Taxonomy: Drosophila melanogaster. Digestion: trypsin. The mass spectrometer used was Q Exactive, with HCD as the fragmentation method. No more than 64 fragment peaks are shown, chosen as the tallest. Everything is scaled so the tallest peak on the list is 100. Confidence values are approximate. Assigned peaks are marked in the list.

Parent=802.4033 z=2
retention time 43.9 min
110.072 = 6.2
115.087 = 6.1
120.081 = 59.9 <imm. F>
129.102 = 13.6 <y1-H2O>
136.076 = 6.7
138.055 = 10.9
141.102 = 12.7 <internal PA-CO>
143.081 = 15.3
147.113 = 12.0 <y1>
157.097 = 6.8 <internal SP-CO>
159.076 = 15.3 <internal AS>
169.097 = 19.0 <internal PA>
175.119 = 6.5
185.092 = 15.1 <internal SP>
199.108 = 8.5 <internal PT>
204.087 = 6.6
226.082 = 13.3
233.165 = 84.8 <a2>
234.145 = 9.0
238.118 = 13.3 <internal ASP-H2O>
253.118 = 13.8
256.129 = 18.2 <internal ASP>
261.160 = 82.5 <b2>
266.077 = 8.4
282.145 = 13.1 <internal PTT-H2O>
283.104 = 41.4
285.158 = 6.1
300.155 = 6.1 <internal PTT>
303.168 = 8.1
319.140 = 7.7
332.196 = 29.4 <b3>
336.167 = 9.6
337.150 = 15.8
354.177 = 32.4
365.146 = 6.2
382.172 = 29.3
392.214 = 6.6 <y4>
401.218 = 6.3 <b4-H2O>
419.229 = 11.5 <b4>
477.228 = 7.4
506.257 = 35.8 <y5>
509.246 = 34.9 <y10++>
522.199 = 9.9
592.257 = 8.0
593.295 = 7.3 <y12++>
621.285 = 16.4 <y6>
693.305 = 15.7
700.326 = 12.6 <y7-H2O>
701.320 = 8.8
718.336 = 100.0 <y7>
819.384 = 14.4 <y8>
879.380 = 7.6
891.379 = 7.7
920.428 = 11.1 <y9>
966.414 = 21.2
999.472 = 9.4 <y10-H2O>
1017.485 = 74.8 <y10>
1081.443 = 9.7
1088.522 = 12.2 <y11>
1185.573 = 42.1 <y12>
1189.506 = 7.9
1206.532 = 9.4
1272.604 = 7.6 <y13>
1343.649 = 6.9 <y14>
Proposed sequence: FLASPAPTTPN[Deamidated]NSSAK
Conf.: highly likely, 90%
Other candidates: FLASPAPTTPNN[Deamidated]SSAK (less likely, 5%)
The peaks do not settle the modification site.
Error: +1.9 ppm; Bond coverage: 12 of 15; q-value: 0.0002; Precursor neutral mass: 1602.792 Da